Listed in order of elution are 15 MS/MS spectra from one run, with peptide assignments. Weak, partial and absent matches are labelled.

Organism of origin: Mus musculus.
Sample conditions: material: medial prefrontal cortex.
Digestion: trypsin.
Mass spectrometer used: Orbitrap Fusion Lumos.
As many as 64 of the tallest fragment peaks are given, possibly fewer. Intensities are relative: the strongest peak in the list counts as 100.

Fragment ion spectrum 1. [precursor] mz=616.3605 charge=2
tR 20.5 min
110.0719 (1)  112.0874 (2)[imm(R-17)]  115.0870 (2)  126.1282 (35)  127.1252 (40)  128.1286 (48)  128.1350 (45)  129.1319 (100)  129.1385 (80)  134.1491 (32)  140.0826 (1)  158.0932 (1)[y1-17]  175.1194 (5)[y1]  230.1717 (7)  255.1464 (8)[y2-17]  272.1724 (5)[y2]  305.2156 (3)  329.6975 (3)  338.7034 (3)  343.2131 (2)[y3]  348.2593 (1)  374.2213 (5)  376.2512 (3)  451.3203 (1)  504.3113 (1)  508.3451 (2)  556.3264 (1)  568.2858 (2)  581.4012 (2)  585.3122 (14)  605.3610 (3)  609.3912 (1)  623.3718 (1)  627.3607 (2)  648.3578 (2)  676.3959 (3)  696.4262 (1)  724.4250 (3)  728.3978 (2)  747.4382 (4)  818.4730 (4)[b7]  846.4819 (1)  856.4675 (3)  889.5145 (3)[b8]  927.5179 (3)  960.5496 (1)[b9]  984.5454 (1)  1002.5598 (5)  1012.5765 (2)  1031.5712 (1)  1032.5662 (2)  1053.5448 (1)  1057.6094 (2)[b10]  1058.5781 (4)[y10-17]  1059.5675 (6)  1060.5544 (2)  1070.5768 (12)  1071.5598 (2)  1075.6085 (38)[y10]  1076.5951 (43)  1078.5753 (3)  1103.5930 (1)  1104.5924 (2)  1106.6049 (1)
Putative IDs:
1. RRPPN[Ammonia-loss]TLAAPR, 35%

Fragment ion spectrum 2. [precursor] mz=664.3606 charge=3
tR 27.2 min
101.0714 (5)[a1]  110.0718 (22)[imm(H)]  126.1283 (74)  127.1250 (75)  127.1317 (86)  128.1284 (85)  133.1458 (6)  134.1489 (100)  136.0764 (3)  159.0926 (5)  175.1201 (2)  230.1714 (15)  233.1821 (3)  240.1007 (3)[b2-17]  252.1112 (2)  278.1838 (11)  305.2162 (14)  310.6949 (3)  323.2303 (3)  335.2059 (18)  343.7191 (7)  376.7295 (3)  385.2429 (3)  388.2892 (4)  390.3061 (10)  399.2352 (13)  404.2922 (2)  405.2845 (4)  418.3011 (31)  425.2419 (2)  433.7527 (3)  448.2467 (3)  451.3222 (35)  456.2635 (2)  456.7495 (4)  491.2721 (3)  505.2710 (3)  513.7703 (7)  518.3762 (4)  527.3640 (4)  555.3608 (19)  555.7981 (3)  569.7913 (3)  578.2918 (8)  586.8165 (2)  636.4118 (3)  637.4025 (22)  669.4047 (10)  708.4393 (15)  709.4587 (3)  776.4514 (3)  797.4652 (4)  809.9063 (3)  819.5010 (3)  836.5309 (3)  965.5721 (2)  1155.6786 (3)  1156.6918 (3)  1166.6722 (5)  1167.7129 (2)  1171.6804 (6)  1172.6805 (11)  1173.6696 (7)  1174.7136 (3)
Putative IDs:
1. QQKDLTEDHSSLLLHVK, 15%
2. LYAWLLGFDNNGAIIGPR selected as M+1, 15%
Different peptides fit this precursor.

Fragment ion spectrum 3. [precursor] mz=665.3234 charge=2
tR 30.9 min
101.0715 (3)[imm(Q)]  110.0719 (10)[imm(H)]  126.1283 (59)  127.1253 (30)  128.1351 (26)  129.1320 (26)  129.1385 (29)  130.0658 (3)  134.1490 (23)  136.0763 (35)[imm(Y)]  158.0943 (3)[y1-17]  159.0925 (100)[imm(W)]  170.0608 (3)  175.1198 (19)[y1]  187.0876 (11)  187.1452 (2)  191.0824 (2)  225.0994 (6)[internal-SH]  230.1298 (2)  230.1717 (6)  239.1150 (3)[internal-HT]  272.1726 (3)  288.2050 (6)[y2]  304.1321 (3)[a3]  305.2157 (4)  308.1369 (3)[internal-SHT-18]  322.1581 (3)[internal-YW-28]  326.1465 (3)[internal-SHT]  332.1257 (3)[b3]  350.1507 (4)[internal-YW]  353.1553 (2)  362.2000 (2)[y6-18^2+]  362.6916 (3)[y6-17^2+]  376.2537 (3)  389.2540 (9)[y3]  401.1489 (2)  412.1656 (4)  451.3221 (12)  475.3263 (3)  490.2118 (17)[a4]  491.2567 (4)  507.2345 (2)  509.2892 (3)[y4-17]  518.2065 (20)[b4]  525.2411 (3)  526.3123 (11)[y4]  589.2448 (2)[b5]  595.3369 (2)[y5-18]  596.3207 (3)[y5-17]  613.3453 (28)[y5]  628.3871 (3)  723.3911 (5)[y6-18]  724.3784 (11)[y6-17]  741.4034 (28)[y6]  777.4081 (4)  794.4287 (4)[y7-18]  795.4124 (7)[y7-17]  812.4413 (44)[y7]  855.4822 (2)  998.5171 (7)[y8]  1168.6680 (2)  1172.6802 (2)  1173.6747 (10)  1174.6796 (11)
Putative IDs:
1. Q[Ammonia-loss]GYWAQSHTLR, 70%

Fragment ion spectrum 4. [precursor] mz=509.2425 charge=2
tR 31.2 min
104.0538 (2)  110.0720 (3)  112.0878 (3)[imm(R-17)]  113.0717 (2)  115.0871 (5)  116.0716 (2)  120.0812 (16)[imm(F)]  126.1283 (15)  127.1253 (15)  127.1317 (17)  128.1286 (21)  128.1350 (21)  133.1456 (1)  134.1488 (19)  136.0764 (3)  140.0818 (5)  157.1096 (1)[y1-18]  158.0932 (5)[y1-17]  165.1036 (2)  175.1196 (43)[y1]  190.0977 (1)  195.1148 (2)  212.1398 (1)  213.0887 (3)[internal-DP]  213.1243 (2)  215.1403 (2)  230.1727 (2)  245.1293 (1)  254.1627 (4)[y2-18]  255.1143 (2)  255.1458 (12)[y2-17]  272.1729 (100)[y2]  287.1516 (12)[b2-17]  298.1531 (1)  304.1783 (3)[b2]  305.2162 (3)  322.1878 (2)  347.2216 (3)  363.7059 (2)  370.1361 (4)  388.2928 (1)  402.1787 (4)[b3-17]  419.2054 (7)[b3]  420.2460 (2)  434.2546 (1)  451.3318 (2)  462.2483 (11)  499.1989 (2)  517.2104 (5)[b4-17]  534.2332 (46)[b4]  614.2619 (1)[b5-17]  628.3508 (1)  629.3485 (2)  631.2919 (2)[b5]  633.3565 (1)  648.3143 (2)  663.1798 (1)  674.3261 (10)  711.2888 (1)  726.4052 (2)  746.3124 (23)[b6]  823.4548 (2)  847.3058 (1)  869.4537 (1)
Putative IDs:
1. FRDDPDPR, 99%

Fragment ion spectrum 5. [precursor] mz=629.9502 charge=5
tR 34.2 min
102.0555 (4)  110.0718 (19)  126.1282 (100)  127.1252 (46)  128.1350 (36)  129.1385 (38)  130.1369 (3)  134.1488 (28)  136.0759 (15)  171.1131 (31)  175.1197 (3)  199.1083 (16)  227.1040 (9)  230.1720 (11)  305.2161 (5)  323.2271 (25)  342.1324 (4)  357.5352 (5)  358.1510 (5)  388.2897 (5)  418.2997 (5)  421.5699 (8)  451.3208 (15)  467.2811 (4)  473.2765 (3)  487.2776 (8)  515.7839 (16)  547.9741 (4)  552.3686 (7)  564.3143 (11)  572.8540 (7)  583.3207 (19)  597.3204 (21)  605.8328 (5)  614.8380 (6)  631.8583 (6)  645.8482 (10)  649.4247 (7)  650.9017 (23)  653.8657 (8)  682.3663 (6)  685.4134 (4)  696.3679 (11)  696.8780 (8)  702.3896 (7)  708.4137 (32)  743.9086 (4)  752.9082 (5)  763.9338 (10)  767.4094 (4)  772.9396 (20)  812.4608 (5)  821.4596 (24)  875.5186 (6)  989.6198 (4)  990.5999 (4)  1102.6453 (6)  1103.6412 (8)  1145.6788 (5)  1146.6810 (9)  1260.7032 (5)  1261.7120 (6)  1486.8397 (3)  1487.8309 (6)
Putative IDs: not identified

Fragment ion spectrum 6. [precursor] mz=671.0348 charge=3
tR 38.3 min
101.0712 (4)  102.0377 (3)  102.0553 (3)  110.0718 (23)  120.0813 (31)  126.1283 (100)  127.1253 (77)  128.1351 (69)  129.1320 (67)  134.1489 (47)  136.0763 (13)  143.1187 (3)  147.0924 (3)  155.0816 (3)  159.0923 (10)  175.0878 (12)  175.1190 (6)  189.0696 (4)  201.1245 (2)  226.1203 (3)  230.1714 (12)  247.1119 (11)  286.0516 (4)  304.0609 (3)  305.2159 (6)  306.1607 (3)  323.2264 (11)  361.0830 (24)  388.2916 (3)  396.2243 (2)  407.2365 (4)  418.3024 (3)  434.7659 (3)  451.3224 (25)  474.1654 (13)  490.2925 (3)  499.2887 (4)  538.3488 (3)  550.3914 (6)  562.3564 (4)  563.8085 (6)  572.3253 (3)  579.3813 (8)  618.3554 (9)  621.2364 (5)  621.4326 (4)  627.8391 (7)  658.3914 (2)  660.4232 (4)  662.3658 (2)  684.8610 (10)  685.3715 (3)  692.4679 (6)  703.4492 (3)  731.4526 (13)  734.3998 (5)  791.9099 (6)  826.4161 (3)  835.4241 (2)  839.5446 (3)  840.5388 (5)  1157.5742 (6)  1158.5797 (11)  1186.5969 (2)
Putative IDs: not identified

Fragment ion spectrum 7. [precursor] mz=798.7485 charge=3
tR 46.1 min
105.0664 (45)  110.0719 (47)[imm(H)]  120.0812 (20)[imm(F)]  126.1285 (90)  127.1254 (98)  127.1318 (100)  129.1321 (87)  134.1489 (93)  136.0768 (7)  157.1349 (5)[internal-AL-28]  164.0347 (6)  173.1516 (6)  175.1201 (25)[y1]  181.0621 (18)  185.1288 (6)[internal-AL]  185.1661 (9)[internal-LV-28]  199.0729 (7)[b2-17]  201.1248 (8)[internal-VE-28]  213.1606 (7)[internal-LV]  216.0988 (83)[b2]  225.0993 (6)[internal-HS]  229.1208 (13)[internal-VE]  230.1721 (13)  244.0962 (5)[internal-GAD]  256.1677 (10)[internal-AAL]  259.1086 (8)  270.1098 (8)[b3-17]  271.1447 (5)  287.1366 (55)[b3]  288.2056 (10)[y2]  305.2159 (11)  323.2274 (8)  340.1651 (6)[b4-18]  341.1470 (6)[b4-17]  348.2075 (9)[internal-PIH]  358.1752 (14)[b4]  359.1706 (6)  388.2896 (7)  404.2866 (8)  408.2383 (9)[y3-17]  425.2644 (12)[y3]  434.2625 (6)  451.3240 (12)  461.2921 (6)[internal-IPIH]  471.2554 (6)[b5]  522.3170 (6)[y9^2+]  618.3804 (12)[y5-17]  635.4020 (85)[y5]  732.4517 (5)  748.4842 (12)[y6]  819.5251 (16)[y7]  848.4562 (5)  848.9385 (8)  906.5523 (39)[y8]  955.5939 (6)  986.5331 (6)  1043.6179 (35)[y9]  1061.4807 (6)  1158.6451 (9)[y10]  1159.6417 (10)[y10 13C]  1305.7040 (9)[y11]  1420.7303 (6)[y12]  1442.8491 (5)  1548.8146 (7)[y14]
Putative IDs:
1. SQAALVEFGADFDHSAIPIHIR, 99%

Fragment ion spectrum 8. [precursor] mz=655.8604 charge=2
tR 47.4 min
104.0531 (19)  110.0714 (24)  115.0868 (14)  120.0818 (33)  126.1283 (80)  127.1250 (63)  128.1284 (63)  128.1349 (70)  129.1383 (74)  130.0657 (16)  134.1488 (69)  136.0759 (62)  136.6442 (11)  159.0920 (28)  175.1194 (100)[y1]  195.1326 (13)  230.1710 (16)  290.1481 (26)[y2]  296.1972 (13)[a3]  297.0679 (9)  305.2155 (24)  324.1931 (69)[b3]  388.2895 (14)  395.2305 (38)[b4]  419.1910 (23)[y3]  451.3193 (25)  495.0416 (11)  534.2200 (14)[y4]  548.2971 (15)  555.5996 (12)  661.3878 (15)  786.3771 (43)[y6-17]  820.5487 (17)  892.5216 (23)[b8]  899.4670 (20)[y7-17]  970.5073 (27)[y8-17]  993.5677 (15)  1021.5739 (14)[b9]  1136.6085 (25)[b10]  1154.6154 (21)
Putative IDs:
1. Q[Ammonia-loss]LVALLRDEDR, 70%

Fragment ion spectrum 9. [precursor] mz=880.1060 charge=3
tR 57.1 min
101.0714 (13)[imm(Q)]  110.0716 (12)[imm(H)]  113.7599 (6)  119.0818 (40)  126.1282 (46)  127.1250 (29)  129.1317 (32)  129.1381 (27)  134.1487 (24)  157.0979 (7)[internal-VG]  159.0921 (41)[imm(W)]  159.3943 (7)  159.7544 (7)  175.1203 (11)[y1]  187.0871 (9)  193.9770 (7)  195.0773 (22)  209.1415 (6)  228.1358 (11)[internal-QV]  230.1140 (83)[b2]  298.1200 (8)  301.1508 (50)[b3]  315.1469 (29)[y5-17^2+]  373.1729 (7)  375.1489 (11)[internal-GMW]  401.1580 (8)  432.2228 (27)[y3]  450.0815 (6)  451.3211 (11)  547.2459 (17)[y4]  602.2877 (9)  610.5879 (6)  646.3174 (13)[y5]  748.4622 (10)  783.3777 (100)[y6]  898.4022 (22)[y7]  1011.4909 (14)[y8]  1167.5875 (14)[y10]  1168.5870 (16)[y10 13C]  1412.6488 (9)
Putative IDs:
1. TQAVGMWQVLLEDGVLN[Deamidated]HVDQER, 90%

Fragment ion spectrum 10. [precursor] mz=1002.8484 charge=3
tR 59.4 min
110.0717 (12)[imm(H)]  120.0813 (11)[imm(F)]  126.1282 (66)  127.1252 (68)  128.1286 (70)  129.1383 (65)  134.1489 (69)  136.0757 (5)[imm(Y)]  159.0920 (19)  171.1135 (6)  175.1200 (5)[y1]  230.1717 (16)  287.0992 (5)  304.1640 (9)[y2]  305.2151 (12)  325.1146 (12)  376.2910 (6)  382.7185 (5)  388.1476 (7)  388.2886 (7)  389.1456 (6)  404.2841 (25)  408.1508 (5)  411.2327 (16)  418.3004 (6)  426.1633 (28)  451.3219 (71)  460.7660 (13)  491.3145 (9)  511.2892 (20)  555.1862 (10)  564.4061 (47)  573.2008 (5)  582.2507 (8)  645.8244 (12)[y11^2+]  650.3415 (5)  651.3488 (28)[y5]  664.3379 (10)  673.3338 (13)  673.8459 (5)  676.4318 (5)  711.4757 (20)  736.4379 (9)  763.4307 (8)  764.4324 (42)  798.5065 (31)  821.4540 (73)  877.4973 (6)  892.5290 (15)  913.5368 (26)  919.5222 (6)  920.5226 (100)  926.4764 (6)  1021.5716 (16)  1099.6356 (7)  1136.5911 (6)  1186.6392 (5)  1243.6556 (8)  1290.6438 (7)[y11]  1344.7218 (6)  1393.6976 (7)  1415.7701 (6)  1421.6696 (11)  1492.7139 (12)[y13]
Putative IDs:
1. SPYLPSAHRVSGLM[Oxidation]MANHTSISSLFER selected as M+2, 30%

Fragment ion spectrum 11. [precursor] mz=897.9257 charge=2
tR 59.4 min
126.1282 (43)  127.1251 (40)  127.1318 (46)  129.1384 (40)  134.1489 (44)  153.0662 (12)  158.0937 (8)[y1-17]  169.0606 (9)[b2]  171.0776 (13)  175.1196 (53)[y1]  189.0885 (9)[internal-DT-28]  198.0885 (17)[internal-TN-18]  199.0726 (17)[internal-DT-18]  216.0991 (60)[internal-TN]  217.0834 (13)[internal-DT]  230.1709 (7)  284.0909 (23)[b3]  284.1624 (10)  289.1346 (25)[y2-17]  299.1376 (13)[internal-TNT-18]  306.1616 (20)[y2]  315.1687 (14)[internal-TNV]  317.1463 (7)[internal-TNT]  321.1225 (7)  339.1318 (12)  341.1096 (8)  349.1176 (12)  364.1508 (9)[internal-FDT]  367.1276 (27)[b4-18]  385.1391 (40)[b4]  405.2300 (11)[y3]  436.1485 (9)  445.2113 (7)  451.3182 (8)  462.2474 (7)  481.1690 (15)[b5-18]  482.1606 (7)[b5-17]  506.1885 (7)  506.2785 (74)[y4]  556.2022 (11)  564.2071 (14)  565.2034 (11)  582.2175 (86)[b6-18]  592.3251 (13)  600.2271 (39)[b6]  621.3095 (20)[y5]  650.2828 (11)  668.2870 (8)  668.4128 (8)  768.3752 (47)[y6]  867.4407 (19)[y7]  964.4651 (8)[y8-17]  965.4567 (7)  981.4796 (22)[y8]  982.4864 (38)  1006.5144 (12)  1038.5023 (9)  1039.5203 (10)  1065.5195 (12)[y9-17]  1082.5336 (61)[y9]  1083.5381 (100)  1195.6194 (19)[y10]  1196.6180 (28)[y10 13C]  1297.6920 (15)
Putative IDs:
1. Q[Ammonia-loss]GDTNTITNVFDTVMR, 65%
2. QGDTN[Ammonia-loss]TITNVFDTVMR, 5%
Same sequence; the site is what is uncertain.

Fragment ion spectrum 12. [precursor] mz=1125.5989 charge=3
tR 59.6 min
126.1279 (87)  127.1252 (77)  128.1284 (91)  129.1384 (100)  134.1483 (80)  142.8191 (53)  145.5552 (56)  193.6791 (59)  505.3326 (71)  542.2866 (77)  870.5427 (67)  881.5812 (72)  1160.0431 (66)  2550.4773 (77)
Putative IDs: unknown

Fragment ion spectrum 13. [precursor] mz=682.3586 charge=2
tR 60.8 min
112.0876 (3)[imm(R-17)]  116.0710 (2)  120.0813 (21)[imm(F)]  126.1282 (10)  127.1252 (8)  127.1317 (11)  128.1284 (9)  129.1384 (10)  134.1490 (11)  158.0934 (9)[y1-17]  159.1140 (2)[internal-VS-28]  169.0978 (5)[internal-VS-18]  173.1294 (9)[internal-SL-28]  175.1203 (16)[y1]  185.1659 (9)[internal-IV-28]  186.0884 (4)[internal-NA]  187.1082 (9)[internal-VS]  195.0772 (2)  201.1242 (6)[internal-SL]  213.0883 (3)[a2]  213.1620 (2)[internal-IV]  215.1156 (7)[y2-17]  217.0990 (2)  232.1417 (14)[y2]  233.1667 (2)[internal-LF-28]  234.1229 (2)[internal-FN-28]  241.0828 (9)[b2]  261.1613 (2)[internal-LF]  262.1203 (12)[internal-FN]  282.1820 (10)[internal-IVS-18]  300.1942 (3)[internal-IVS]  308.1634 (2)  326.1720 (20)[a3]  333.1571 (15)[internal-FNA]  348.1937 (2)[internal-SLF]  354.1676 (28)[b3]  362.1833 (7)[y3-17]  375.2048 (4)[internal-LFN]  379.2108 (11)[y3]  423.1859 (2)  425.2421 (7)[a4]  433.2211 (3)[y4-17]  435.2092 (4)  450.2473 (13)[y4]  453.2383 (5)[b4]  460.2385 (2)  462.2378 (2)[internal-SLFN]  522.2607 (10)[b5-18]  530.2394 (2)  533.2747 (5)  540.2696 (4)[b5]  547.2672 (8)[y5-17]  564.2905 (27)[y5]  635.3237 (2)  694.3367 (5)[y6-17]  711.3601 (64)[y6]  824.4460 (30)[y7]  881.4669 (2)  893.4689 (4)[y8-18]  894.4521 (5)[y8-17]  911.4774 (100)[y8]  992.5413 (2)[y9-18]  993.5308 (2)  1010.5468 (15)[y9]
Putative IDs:
1. Q[Ammonia-loss]EIVSLFNAFGR, 70%

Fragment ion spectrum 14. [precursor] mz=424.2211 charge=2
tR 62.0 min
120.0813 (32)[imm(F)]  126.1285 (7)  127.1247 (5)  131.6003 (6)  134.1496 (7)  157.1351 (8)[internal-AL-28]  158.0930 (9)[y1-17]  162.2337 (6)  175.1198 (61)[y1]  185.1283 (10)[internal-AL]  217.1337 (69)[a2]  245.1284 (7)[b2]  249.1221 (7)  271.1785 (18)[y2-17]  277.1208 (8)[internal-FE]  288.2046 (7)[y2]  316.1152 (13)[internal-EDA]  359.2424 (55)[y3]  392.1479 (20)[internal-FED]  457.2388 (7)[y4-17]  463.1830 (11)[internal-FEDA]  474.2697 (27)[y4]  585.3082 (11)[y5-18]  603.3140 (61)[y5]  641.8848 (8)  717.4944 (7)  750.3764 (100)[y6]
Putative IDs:
1. PFEDALR, 98%

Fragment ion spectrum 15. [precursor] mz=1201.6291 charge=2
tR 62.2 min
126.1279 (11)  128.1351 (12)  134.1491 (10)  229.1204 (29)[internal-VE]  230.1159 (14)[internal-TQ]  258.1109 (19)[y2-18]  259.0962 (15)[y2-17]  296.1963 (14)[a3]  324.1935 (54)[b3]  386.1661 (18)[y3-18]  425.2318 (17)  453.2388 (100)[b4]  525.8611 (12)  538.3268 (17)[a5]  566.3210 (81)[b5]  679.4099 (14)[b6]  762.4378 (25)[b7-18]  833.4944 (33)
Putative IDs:
1. Q[Ammonia-loss]IVEILTAYASAVGIGTTQVQQE, 35%